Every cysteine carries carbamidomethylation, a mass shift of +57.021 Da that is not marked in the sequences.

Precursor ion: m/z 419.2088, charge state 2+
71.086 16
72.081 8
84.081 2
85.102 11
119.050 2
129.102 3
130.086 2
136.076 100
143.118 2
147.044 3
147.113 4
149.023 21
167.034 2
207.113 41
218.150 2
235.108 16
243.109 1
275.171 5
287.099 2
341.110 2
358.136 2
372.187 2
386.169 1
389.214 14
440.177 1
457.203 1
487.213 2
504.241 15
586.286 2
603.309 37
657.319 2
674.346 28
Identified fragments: y1 147.113; y2 218.150; y3 275.171; y4 389.214; y5 504.241; y6 603.309; y7 674.346; b2 235.108; y1-H2O 129.102; y1-NH3 130.086; y4-NH3 372.187; y5-NH3 487.213; y6-NH3 586.286; y7-NH3 657.319; a2 207.113; internal NGA 243.109; internal DNG 287.099; internal DNGA 358.136; internal VDNG 386.169; imm V 72.081; imm K-NH3 84.081; imm Y 136.076
Call: YAVDNGAK
ID confidence: very strong
Next best: -
Modified residues: none
Chemical formula: C36H56N10O13
Mass error: +0.3 ppm
Share of listed intensity explained: 83%
Cleavages seen: 7 of 7
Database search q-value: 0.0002
Measured neutral mass: 836.403 Da

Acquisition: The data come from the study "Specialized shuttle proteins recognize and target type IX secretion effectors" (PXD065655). The biological material was derived from Flavobacterium johnsoniae. Cells cross-linked with DSSO, lysed in DDM, anti-GFP agarose pull-down, short SDS-PAGE stacking, in-gel trypsin digest; nanoLC C18 50 cm, Q Exactive Plus, data-dependent top-10 HCD, label-free quantification. Sample details: strain: CJ1827 (streptomycin-resistant derivative of ATCC 17061); material: cell lysate; medium: Casitone Yeast Extract (CYE); extract: anti-GFP co-immunoprecipitation after DSSO cross-linking. Peptides were produced with trypsin as the protease. Tandem mass spectra were obtained on Q Exactive Plus. Note that fragments of known charge are reported as if singly charged.